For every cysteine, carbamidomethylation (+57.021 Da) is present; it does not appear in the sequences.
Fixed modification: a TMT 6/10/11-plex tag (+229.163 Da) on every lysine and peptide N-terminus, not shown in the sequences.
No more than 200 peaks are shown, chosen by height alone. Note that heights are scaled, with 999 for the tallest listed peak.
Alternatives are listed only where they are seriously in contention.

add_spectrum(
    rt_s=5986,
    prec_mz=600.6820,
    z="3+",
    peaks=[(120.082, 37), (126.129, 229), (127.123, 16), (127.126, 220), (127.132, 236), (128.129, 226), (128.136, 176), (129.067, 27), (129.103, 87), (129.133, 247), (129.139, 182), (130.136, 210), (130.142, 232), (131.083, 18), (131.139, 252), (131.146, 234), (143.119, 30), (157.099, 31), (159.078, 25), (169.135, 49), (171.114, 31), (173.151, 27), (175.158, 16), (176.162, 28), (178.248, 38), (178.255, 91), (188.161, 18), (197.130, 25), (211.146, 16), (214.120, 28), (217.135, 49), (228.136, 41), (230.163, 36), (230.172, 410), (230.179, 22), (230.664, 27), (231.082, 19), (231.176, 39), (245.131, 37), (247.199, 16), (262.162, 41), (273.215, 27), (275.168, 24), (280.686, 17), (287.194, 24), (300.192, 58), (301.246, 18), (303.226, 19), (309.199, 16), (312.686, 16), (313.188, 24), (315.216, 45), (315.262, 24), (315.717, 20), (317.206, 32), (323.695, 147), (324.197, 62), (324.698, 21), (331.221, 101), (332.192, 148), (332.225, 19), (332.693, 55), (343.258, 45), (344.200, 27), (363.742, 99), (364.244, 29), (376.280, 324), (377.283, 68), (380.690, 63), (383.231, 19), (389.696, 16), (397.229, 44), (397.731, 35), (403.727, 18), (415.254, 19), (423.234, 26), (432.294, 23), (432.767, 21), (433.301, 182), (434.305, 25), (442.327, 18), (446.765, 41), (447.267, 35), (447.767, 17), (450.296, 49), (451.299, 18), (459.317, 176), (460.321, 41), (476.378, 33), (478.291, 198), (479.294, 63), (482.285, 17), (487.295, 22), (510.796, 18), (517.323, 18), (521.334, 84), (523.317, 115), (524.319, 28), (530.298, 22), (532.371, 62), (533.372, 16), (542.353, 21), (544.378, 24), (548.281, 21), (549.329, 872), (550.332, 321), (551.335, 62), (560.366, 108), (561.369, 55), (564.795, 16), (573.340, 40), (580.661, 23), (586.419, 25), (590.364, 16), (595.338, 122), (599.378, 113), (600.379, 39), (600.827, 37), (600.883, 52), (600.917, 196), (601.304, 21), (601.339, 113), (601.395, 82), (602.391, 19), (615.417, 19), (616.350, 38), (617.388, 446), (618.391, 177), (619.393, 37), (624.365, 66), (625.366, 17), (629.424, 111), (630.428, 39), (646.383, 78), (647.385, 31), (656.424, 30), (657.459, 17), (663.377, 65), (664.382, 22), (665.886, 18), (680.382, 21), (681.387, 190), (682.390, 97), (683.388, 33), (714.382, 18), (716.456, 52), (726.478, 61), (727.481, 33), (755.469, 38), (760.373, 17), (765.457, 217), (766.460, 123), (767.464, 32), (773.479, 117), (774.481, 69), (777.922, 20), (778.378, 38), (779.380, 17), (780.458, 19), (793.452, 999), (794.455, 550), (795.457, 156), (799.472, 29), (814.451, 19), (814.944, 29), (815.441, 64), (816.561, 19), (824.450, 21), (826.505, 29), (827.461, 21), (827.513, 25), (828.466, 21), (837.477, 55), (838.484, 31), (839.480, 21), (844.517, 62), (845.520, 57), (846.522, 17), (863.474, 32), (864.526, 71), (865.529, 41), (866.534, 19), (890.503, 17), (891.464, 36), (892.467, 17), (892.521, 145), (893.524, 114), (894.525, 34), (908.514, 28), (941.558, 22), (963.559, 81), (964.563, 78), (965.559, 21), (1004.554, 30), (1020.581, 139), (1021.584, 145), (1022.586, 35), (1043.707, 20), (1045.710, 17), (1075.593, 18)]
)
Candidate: TFAPFVAGVGTM[+15.9949]K 99%
Mods: oxidation on M12
Calculated mass: 1799.0057 Da
Bonds covered: 12 of 12
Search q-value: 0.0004
From protein: SNARE associated Golgi protein (Dhaf_1150, B8G0Z4)
Position in protein: 137-149
Taxon: Desulfitobacterium hafniense
Order taken from the database: none
Fragment annotation: 376.280 y1; 523.317 y2; 262.162 y2++; 624.365 y3; 312.686 y3++; 681.387 y4; 780.458 y5; 837.477 y6; 908.514 y7; 331.221 b1; 478.291 b2; 549.329 b3; 646.383 b4; 793.452 b5; 892.521 b6; 963.559 b7; 1020.581 b8; 459.317 y2-CH4SO; 230.163 y2-CH4SO++; 560.366 y3-CH4SO; 280.686 y3-CH4SO++; 617.388 y4-CH4SO; 663.377 y4-H2O; 332.192 y4-H2O++; 716.456 y5-CH4SO; 773.479 y6-CH4SO; 844.517 y7-CH4SO; 890.503 y7-H2O; 303.226 a1; 450.296 a2; 521.334 a3; 618.391 a4; 765.457 a5; 864.526 a6; 129.067 int. AG; 129.103 int. GV-CO; 131.083 int. GT-CO; 143.119 int. VA-CO; 157.099 int. GV; 159.078 int. GT; 171.114 int. VA; 214.120 int. GVG; 217.135 int. PF-CO; 228.136 int. VAG; 245.131 int. PF; 344.200 int. PFV; 120.082 imm. F; 230.172 intact tag; 126.129 tag reporter; 127.123 tag reporter; 127.126 tag reporter; 127.132 tag reporter; 128.129 tag reporter; 128.136 tag reporter; 129.133 tag reporter; 129.139 tag reporter; 130.136 tag reporter; 130.142 tag reporter; 131.139 tag reporter; 131.146 tag reporter; 332.225 b1 iso1; 332.693 y4-H2O++ iso1; 377.283 y1 iso1; 451.299 a2 iso1; 460.321 y2-CH4SO iso1; 479.294 b2 iso1; 524.319 y2 iso1; 550.332 b3 iso1; 551.335 b3 iso2; 561.369 y3-CH4SO iso1; 619.393 a4 iso1; 625.366 y3 iso1; 647.385 b4 iso1; 664.382 y4-H2O iso1; 682.390 y4 iso1; 683.388 y4 iso2; 766.460 a5 iso1; 767.464 a5 iso2; 774.481 y6-CH4SO iso1; 794.455 b5 iso1; 795.457 b5 iso2; 838.484 y6 iso1; 845.520 y7-CH4SO iso1; 846.522 y7-CH4SO iso2; 865.529 a6 iso1; 866.534 a6 iso2; 893.524 b6 iso1; 894.525 b6 iso2; 964.563 b7 iso1; 965.559 b7 iso2; 1021.584 b8 iso1; 1022.586 b8 iso2

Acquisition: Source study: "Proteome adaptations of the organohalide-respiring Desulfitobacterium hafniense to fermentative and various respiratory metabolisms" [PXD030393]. Sample: Desulfitobacterium hafniense DCB-2. Conditions of this sample: strain: DCB-2; material: cells; extract: OFF-Gel peptide fraction; fraction: 12. Cleavage enzyme: trypsin. Data were collected with HCD fragmentation on Orbitrap Fusion Lumos.